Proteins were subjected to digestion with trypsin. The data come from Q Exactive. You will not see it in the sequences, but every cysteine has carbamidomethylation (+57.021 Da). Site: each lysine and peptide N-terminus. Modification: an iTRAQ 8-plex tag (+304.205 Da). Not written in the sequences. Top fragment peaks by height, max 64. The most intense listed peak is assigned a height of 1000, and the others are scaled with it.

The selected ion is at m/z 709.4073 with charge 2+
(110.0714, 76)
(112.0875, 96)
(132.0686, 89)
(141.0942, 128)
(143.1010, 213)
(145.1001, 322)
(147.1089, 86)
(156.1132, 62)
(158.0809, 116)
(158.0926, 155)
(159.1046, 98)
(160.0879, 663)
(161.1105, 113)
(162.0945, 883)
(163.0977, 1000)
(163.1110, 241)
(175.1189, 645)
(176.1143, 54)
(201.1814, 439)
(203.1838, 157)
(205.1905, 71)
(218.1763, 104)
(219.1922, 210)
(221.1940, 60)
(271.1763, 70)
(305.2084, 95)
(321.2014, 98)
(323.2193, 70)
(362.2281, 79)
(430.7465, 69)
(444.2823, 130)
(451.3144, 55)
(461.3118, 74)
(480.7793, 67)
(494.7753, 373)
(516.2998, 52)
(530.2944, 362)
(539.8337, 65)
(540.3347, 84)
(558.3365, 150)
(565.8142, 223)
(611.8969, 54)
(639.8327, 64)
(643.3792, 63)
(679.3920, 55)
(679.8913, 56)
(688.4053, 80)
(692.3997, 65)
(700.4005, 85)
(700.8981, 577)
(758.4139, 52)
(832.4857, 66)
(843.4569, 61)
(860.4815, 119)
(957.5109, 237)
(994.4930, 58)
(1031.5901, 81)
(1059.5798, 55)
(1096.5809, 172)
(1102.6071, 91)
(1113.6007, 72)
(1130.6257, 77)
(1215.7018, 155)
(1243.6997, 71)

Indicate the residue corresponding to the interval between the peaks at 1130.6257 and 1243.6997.
The gap amounts to 113.0740; the matching residue is leucine or isoleucine (L/I) at residue mass 113.0841.

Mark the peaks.
112.0875 [Imm-R-NH3], 158.0926 [y1-NH3], 175.1189 [y1], 271.1763 [y2-NH3], 430.7465 [b5 2+], 461.3118 [b1], 494.7753 [b6 2+], 530.2944 [b7 2+], 558.3365 [y5], 565.8142 [b8 2+], 643.3792 [b3-NH3], 700.4005 [parent-H2O 2+], 700.8981 [parent-NH3 2+], 758.4139 [y7], 832.4857 [a5], 843.4569 [b5-NH3], 860.4815 [b5], 957.5109 [y9], 1031.5901 [a7], 1059.5798 [b7], 1113.6007 [b8-NH3], 1130.6257 [b8], 1215.7018 [a9], 1243.6997 [b9]

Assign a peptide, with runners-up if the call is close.
RAQAEQAALR [very high, 99%]